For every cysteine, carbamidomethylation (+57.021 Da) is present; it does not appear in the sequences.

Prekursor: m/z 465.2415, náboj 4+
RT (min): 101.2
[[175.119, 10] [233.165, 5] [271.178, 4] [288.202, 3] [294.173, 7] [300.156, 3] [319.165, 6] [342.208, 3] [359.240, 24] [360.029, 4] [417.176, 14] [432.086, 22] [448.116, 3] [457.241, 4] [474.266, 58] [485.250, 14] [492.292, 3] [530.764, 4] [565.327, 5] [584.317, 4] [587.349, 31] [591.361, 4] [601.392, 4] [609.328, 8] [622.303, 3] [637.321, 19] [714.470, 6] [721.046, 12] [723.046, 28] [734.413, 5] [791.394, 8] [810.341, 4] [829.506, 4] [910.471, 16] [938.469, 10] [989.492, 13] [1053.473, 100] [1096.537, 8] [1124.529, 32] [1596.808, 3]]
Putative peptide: HRPM[Oxidation]VPGFDAFIDALR
Assignment confidence: very strong, 99%
Next best: nothing close
Chemical formula: C84H128N24O22S
Calculated mass: 1856.9356 Da
Error: +0.7 ppm
Backbone bonds with an ion: 9 of 15
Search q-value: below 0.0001
Source protein: Ciliary microtubule inner protein 2A-C-like domain-containing protein (g.27470, A0A1B6GGD5)
Position in protein: 274-289
Precursor neutral mass: 1856.937 Da
Order not fixed by the main ion series: H1-V5, P6-G7, D9-A10
Fragment annotation: y1 (175.119), y2-NH3 (271.178), y2 (288.202), int(IDA) (300.156), b5^2 (319.165), y3-NH3 (342.208), y3 (359.240), int(PGFD) (417.176), y4-NH3 (457.241), y4 (474.266), y5 (587.349), a5 (609.328), b5 (637.321), y6 (734.413), b7 (791.394), a8 (910.471), b8 (938.469), b9-CH4SO (989.492), a10 (1096.537), b10 (1124.529)

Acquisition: Sample details: organism: Cuerna striata; material: spermatostyles (pooled from several males); extract: SDS-PAGE gel slice, in-gel tryptic digest; fraction: gel slice 2. The protease used was trypsin. Instrument = Orbitrap Fusion Lumos.